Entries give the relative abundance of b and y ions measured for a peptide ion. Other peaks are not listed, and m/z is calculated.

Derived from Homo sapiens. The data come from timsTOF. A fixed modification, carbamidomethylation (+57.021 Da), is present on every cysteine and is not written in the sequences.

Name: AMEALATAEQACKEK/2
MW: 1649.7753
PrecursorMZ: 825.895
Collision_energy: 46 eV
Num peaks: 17
332.127 35 b(3)
403.165 55 b(4)
516.249 25 b(5)
564.281 49 y(4)
587.286 47 b(6)
635.318 88 y(5)
759.371 39 b(8)
763.377 36 y(6)
888.413 35 b(9)
892.419 37 y(7)
963.456 54 y(8)
1016.472 36 b(10)
1064.504 100 y(9)
1135.541 24 y(10)
1248.625 17 y(11)
1319.662 55 y(12)
1448.705 15 y(13)

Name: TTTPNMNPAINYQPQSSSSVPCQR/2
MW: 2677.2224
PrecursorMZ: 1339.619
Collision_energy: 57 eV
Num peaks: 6
515.246 46 b(5)
560.261 100 y(4)
646.286 91 b(6)
760.329 66 b(7)
920.425 47 y(8)
1155.546 45 b(11)

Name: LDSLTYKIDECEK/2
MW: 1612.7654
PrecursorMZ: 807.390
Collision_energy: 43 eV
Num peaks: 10
436.186 63 y(3)
565.229 44 y(4)
680.256 40 y(5)
693.345 100 b(6)
793.340 41 y(6)
921.435 37 y(7)
1049.551 55 b(9)
1084.498 29 y(8)
1185.546 59 y(9)
1298.630 24 y(10)

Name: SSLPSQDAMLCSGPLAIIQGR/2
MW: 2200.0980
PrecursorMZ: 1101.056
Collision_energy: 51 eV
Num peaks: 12
360.199 100 y(3)
473.283 74 y(4)
586.367 39 y(5)
600.299 55 b(6)
657.404 91 y(6)
715.326 72 b(7)
867.541 71 y(8)
917.403 94 b(9)
924.562 83 y(9)
1030.487 87 b(10)
1171.625 85 y(11)
1486.787 64 y(14)